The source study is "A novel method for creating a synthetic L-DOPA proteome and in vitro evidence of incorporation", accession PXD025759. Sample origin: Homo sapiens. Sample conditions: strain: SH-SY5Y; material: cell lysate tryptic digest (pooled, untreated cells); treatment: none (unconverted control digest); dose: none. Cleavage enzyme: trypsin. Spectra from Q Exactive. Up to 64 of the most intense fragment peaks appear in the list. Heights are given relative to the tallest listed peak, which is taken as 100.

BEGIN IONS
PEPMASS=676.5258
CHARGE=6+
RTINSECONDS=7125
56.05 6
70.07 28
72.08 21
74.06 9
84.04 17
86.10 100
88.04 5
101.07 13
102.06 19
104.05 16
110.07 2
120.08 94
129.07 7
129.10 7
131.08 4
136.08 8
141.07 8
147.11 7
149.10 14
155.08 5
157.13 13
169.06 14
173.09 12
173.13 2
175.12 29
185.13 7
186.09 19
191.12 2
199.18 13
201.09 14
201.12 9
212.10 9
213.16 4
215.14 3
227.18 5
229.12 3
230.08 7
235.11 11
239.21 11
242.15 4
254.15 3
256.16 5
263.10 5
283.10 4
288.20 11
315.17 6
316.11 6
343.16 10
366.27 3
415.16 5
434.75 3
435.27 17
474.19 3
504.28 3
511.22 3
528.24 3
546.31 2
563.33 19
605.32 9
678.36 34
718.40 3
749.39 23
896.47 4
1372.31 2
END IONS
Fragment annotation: 86.10 imm. L/I, 175.12 y1, 70.07 imm. P, 72.08 imm. V, 102.06 imm. E, 84.04 imm. E-H2O, 101.07 imm. Q, 157.13 a2, 343.16 int(AAEA), 605.32 y5, 74.06 imm. T, 185.13 b2, 256.16 b3, 88.04 imm. D, 242.15 int(AAV), 504.28 y4, 718.40 y6
Possible peptides:
#1 ALAAVLLQALDRPASPPAPSGSQQGPEEEAAEALLTETVR - 0.60
#2 other - 0.40
Likely interfering peptide: GQNDLMGTAEDFADQFLR (3+, m/z 676.64): 186.09 b2, 288.20 y2, 415.16 b4, 435.27 y3, 528.24 b5, 563.33 y4, 678.36 y5, 749.39 y6